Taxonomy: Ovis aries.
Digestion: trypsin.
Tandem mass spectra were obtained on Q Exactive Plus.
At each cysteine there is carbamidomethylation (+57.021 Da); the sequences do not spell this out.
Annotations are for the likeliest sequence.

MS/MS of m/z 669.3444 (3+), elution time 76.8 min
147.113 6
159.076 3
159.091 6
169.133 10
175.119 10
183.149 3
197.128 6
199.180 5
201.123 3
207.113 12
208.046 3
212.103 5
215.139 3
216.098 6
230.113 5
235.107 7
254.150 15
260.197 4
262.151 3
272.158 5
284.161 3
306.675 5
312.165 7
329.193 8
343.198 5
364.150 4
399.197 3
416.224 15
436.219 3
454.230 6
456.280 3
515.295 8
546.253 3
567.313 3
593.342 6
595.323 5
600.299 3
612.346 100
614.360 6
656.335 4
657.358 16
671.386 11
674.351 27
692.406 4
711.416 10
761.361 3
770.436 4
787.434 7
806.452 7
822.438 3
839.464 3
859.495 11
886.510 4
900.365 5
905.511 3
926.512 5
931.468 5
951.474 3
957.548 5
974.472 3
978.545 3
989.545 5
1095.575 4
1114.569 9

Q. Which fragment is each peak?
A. y1 at 175.119, y3 at 329.193, y4 at 416.224, y5 at 515.295, y6 at 612.346, y6^2+ at 306.675, y7 at 711.416, y8 at 839.464, y9 at 926.512, y11 at 1114.569, b2 at 159.076, b3 at 272.158, b4 at 343.198, y3-NH3 at 312.165, y4-NH3 at 399.197, y6-NH3 at 595.323, y8-NH3 at 822.438, b3-H2O at 254.150, b8-H2O at 761.361, b10-H2O at 931.468, internal VP-CO at 169.133, internal VP at 197.128, internal ATG-H2O at 212.103, internal TL at 215.139, internal SQ at 216.098, internal ATG at 230.113, internal PVS at 284.161

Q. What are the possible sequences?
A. GTLATGMFLGMSQVPVSPGR (confident)

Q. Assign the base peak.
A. The signal at m/z 612.346 corresponds to y6, namely the last 6 residues (PVSPGR), charge 1+.